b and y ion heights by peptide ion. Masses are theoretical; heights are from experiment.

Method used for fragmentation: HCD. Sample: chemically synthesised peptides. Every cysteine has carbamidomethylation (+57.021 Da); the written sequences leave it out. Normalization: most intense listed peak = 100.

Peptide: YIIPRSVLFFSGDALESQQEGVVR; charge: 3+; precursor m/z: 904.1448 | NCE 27
175.119 [28%] = y1+
274.187 [35%] = y2+
277.155 [49%] = b2+
373.256 [6%] = y3+
390.239 [13%] = b3+
430.277 [36%] = y4+
451.738 [4%] = y8++
545.326 [3%] = b9++
559.320 [28%] = y5+
572.801 [8%] = y10++
608.320 [3%] = y11++
618.861 [4%] = b10++
687.378 [33%] = y6+
748.401 [32%] = b13++
783.919 [28%] = b14++
815.437 [28%] = y7+
829.493 [10%] = b7+
840.461 [10%] = b15++
902.469 [94%] = y8+
904.983 [68%] = b16++
942.577 [23%] = b8+
1031.512 [100%] = y9+
1076.557 [6%] = b19++
1089.646 [34%] = b9+
1144.596 [36%] = y10+
1161.098 [17%] = y21++
1215.633 [9%] = y11+
1217.640 [9%] = y22++
1236.714 [17%] = b10+
1323.746 [9%] = b11+
1330.660 [5%] = y12+
1387.681 [6%] = y13+
1474.713 [8%] = y14+
1495.794 [11%] = b13+
1566.832 [12%] = b14+
1679.916 [6%] = b15+

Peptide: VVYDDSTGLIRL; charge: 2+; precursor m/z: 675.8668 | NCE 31
132.102 [1%] = y1+
199.144 [49%] = b2+
288.203 [11%] = y2+
362.207 [2%] = b3+
401.287 [8%] = y3+
477.234 [2%] = b4+
514.371 [4%] = y4+
571.393 [20%] = y5+
576.798 [3%] = y10++
592.261 [1%] = b5+
626.333 [1%] = y11++
672.440 [15%] = y6+
679.293 [1%] = b6+
759.472 [30%] = y7+
837.362 [1%] = b8+
874.499 [33%] = y8+
950.447 [1%] = b9+
989.526 [44%] = y9+
1152.589 [100%] = y10+
1251.658 [6%] = y11+

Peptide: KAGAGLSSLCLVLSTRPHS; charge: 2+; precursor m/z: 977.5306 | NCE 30
200.139 [6%] = b2+
243.109 [7%] = y2+
257.161 [8%] = b3+
328.198 [24%] = b4+
340.162 [48%] = y3+
385.219 [13%] = b5+
496.263 [17%] = y4+
498.303 [51%] = b6+
585.336 [25%] = b7+
597.310 [20%] = y5+
672.367 [14%] = b8+
684.342 [76%] = y6+
785.452 [24%] = b9+
797.426 [100%] = y7+
807.953 [20%] = b16++
813.935 [6%] = y15++
849.454 [7%] = y16++
877.965 [41%] = y17++
896.495 [60%] = y8+
913.483 [43%] = y18++
925.009 [68%] = b18++
945.482 [28%] = b10+
1009.579 [32%] = y9+
1058.566 [23%] = b11+
1157.635 [29%] = b12+
1169.609 [73%] = y10+
1270.719 [19%] = b13+
1282.694 [25%] = y11+
1369.726 [31%] = y12+
1456.758 [47%] = y13+

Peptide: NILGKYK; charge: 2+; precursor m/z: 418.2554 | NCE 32
147.113 [6%] = y1+
228.134 [23%] = b2+
304.692 [3%] = y5++
310.176 [28%] = y2+
341.218 [3%] = b3+
361.234 [1%] = y6++
438.271 [6%] = y3+
495.293 [37%] = y4+
608.377 [100%] = y5+
689.398 [1%] = b6+
721.461 [5%] = y6+

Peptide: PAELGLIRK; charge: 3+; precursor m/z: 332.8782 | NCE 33
147.113 [9%] = y1+
169.097 [42%] = b2+
208.653 [3%] = y3++
265.195 [8%] = y4++
293.705 [8%] = y5++
298.140 [54%] = b3+
303.214 [31%] = y2+
350.247 [9%] = y6++
411.224 [7%] = b4+
414.769 [2%] = y7++
416.298 [82%] = y3+
468.245 [5%] = b5+
529.382 [24%] = y4+
586.404 [100%] = y5+
699.488 [44%] = y6+
828.530 [6%] = y7+